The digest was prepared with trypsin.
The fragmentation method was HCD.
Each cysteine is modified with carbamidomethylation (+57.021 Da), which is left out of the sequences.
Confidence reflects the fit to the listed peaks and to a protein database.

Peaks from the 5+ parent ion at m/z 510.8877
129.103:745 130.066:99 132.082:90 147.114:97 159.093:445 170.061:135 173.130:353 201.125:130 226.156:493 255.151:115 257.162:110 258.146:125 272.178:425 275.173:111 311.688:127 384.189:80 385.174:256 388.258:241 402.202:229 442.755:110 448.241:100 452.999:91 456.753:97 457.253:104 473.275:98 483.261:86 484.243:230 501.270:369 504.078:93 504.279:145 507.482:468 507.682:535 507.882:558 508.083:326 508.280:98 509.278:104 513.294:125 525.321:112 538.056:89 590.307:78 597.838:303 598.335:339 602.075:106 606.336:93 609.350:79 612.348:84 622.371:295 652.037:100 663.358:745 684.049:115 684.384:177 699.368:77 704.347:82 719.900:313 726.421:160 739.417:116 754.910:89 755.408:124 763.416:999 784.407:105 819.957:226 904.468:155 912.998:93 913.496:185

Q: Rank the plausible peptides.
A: {"KGTDVPKWISIMTERSVPHLQK": "99%"}

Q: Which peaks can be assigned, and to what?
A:
- y1-H2O, 129.103
- y1, 147.114
- immonium W, 159.093
- int. IS-CO, 173.130
- int. IS, 201.125
- int. PK, 226.156
- y2-H2O, 257.162
- y2-NH3, 258.146
- y2, 275.173
- y5++, 311.688
- b4-H2O, 384.189
- b4-NH3, 385.174
- y3, 388.258
- b4, 402.202
- b8-NH3++, 448.241
- b8++, 456.753
- b8++ isotope, 457.253
- a5, 473.275
- b5-H2O, 483.261
- b5-NH3, 484.243
- b5, 501.270
- parent-NH3^5, 507.482
- parent-NH3^5 isotope, 507.682
- parent-NH3^5 2nd isotope, 507.882
- parent-NH3^5 3rd isotope, 508.083
- y13+++, 509.278
- b9++, 513.294
- y4, 525.321
- y10++, 597.838
- y10++ isotope, 598.335
- y5, 622.371
- y11++, 663.358
- y17+++, 684.049
- y17+++ isotope, 684.384
- y12++, 719.900
- b7, 726.421
- y13-NH3++, 754.910
- y13-NH3++ isotope, 755.408
- y13++, 763.416
- y14++, 819.957
- y15++, 912.998
- y15++ isotope, 913.496

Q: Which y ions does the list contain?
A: y1, y2, y3, y4, y5, y10, y11, y12, y13, y14, y15 and y17.

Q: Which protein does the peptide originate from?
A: Annexin A2 (ANXA2, P07355), residues 206 to 227; number of other genes with the same peptide: 1.

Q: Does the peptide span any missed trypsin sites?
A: 3, on the C-terminal side of K1, K7 and R15.

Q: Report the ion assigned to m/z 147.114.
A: That peak, m/z 147.114, is y1: the last residue (K), charge 1+.